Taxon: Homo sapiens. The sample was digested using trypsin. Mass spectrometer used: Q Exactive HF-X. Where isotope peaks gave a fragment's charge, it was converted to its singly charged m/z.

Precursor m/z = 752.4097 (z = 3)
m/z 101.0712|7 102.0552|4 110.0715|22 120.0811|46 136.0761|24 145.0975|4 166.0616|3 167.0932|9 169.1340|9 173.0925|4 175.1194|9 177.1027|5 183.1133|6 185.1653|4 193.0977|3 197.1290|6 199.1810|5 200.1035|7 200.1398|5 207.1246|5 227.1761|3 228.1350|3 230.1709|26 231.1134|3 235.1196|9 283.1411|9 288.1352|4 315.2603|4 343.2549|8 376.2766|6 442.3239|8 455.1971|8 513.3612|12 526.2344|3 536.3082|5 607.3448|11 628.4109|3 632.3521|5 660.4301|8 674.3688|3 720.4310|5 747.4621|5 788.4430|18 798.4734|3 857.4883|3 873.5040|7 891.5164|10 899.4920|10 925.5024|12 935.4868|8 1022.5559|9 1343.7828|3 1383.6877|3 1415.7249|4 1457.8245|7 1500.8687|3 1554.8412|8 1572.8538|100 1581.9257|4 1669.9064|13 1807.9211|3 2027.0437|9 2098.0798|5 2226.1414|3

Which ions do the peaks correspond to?
y1+ at 175.12, y5+ at 632.35, y7+ at 788.44, y8+ at 925.50, y9+ at 1022.56, b1+ at 343.25, b2+ at 442.32, b3+ at 513.36, b4+ at 660.43, b5+ at 747.46, b7+ at 891.52, b7-H2O+ at 873.50, a1+ at 315.26, imm. E at 102.06, imm. H at 110.07, imm. F at 120.08, cleaved tag at 230.17

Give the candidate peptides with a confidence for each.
{"(tmt)-LVAFSSGVENPHGVWAVTR": "very high"}

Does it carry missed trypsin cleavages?
None.

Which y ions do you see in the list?
y1, y5, y7, y8 and y9.